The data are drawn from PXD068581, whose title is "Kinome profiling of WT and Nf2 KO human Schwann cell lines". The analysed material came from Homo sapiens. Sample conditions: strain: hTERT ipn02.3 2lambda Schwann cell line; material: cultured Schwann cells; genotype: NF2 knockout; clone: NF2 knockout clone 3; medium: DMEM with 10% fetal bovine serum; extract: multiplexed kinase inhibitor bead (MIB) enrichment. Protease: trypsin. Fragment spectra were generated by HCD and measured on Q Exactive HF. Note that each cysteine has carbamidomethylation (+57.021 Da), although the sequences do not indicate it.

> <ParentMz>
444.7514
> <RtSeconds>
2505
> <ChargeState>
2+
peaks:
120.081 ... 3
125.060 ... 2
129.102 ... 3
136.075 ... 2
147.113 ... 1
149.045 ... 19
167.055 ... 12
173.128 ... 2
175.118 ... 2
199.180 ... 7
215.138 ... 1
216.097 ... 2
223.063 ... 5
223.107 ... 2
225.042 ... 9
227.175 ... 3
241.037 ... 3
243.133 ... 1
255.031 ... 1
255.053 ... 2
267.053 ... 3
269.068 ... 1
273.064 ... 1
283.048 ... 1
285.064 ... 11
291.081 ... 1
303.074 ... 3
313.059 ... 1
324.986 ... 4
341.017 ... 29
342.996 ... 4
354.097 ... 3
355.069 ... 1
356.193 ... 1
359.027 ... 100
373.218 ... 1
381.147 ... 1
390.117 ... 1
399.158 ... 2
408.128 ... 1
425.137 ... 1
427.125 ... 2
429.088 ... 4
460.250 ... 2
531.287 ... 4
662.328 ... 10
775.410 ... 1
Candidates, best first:
1. LLMASPTR | 90%
Modifications: none
Error: -1.8 ppm
Intensity explained: 12%
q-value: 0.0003
From protein: Importin-4 (IPO4, Q8TEX9)
Species: Homo sapiens
Precursor neutral mass: 887.488 Da
Peak annotations: 175.118 y1, 199.180 a2, 227.175 b2, 356.193 y3-NH3, 373.218 y3, 460.250 y4, 531.287 y5, 662.328 y6, 775.410 y7